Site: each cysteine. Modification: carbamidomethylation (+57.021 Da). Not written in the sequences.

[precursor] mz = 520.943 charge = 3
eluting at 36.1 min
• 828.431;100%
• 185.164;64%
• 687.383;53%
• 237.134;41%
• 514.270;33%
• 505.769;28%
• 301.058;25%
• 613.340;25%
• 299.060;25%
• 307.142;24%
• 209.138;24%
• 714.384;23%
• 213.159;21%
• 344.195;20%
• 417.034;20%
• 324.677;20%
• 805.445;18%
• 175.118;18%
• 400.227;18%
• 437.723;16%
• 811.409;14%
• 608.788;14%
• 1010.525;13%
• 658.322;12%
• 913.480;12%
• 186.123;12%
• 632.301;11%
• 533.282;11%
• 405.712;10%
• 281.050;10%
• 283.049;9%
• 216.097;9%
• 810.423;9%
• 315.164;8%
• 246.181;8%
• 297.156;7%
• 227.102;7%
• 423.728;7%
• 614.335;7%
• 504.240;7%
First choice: HVGKEPPEPGMGVVK
P(correct): 90%
Competing matches: none close
PTMs: none | Monoisotopic mass: 1559.8130 Da | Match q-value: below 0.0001 | Neutral mass: 1559.807 Da | Stretches of unproven order: H1-V2, G3-E5, P7-E8, P9-G12, V14-K15
What each peak is:
| m/z | ion |
|---|---|
| 209.138 | a2 |
| 237.134 | b2 |
| 246.181 | y2 |
| 297.156 | GKE-18 internal |
| 315.164 | GKE internal |
| 324.677 | b6^2 |
| 344.195 | y7^2 |
| 437.723 | b8^2 |
| 505.769 | y10^2 |
| 533.282 | b5-18 |
| 608.788 | b12^2 |
| 658.322 | b13^2 |
| 687.383 | y7 |
| 913.480 | y9 |
| 1010.525 | y10 |

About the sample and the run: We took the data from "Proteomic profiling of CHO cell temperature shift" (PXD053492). In terms of species, the sample is from Cricetulus griseus. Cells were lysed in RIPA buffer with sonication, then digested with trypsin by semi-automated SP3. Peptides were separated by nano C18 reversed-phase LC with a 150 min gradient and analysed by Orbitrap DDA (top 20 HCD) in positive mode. Conditions of this sample: strain: CHO-K1 (monoclonal antibody producing); material: cells; medium: SFM-II; treatment: temperature shift to 31 °C. Protease: trypsin. The mass spectrometer used was Orbitrap Eclipse, with HCD as the fragmentation method.